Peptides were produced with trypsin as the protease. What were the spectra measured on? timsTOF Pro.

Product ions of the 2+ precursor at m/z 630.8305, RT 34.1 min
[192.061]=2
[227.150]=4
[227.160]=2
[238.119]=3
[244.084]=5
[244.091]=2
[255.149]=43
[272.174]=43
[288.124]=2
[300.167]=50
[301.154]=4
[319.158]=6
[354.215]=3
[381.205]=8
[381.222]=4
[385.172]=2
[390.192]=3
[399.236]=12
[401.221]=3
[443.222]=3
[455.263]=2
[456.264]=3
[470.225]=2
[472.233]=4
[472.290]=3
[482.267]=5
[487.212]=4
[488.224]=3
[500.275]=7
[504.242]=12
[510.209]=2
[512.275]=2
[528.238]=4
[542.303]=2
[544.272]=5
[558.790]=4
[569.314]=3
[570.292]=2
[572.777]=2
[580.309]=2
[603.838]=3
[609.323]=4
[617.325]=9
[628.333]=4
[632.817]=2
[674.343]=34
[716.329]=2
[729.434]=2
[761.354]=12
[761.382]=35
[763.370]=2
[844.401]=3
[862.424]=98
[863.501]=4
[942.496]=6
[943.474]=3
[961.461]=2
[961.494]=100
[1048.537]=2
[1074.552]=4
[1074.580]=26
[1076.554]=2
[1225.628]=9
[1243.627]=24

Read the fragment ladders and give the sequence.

The precursor has m/z 630.8305 and charge 2+, which gives a neutral mass of 1259.646 Da.

The y series is read from the C-terminus and starts from water plus a proton (19.018):
y(n) 319.158: +300.140 = a gap that may be H + Y, or N + W (this step gives no order)
y(n) 390.192: +71.034 = A
y(n) 504.242: +114.050 = N
y(n) 617.325: +113.083 = L/I
y(n) 674.343: +57.018 = G
y(n) 761.382: +87.039 = S
y(n) 862.424: +101.042 = T
y(n) 961.494: +99.070 = V
y(n) 1074.580: +113.086 = L/I
From the final y ion to the whole peptide (MH+): 186.07 = W

Series: b; read from: N-terminus; start: a proton (1.007):
b2 300.167: +299.160 = a gap that may be L/I + W (this step gives no order)
b3 399.236: +99.069 = V
b(n) 942.496: +543.260 = an unread stretch
Delta mass, final b ion to full peptide (MH+ minus water): 300.15 = an unread stretch

Result: WLVTSGLNA{300.140}, incomplete where a mass is shown. L is written for L/I.

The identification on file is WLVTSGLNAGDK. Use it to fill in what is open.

300.140: GDK, 300.143 by calculation
The whole peptide comes to 1259.651 Da, against 1259.646 measured.

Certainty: confident
Fragment assignments:
319.158 y3 +GDK
390.192 y4 +A
504.242 y5 +N
617.325 y6 +L
674.343 y7 +G
761.382 y8 +S
862.424 y9 +T
961.494 y10 +V
1074.580 y11 +L
300.167 b2 +WL
399.236 b3 +V
942.496 b9
301.154 y3-H2O
487.212 y5-NH3
844.401 y9-H2O
943.474 y10-H2O
381.222 b3-H2O
482.267 b4-H2O
569.314 b5-H2O
272.174 a2
244.091 internal AGD